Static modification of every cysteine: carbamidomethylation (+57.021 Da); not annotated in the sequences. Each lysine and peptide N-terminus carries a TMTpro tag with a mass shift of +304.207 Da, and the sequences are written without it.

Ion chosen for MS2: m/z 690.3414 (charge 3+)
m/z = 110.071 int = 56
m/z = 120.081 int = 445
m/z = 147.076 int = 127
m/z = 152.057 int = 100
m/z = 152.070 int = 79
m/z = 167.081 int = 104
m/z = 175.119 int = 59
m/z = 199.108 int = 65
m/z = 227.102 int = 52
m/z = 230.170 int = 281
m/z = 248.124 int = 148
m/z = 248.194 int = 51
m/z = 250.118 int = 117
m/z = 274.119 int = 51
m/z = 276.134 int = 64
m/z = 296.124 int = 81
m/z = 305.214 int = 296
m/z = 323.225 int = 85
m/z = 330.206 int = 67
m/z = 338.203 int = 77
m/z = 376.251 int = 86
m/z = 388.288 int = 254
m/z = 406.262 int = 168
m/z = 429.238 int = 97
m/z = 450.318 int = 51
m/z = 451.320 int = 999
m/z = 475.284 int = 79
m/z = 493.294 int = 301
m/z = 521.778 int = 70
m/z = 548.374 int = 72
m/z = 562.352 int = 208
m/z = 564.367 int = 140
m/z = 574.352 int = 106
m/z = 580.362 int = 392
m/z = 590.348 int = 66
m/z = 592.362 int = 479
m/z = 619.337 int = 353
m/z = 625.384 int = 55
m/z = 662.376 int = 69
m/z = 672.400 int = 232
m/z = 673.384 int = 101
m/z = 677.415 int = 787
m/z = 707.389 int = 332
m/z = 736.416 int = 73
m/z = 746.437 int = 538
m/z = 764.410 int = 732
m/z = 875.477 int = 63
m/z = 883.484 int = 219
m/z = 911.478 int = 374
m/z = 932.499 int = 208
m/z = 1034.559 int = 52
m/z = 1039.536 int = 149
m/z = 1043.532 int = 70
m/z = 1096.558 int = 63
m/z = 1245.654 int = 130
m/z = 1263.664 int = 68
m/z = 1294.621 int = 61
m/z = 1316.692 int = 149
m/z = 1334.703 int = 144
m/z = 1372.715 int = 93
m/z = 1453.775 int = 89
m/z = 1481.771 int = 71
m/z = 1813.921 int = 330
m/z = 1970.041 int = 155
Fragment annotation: [(120.081, "imm F"), (199.108, "PE-CO internal"), (227.102, "PE internal"), (276.134, "FQ internal"), (305.214, "intact tag"), (330.206, "y3-H2O++"), (406.262, "b1"), (451.320, "y1"), (475.284, "b2-H2O"), (493.294, "b2"), (562.352, "y2-H2O"), (564.367, "a3"), (574.352, "b3-H2O"), (580.362, "y2"), (592.362, "b3"), (677.415, "y3"), (707.389, "b4"), (736.416, "a5"), (746.437, "y4-H3PO4"), (764.410, "b5"), (875.477, "y5-H3PO4"), (883.484, "a6"), (911.478, "b6"), (932.499, "y6-H3PO4"), (1039.536, "b7"), (1096.558, "b8"), (1294.621, "b10-H3PO4")]
Peptide: TSVDGFQGES[Phospho]PEK
Estimated probability: 99%
Elemental formula: C74[13C]14H140N17[15N]4O33P
Mass error: +0.6 ppm
Intensity explained: 64%
Bond coverage: 11 of 12
From protein: Chromodomain Y-like protein (Cdyl, Q9WTK2)
Residues: 202-214
Precursor neutral mass: 2068.002 Da
Stretches of unproven order: E9-S10

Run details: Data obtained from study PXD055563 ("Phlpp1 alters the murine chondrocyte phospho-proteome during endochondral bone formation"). Species sampled: Mus musculus. Experimental condition: material: chondrocytes; extract: phosphopeptide enriched (Fe-NTA); fraction: 02. Enzyme: trypsin. Instrument of acquisition: Orbitrap Fusion Lumos.